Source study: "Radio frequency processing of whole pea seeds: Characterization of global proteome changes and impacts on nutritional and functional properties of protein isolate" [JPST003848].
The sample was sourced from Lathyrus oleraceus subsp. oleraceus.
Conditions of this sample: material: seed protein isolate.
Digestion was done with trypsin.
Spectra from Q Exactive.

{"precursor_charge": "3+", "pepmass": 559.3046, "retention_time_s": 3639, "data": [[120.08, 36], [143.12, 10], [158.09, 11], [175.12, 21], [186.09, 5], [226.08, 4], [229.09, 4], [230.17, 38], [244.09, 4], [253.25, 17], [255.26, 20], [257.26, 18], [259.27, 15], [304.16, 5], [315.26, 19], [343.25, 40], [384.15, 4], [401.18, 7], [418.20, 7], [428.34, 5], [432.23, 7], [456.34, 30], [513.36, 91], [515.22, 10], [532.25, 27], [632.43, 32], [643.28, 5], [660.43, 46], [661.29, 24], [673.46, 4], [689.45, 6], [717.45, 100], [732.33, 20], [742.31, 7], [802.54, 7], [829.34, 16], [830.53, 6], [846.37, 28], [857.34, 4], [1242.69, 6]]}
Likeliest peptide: (+229.16)-LLGFGINAENNER
Certainty: tentative, 50%
Runners-up: (+229.16)-LIGFGINAENNER - tentative, 50%
Matched peaks under the best match: F immonium 120.08, y1-NH3 158.09, y1 175.12, internal NA 186.09, internal EN-H2O 226.08, internal NN 229.09, whole tag 230.17, internal EN 244.09, y2 304.16, a1 315.26, b1 343.25, y3-NH3 401.18, y3 418.20, a2 428.34, b2 456.34, b3 513.36, y4-NH3 515.22, y4 532.25, a4 632.43, y5-H2O 643.28, b4 660.43, y5 661.29, a5 689.45, b5 717.45, y6 732.33, a6 802.54, y7-NH3 829.34, b6 830.53, y7 846.37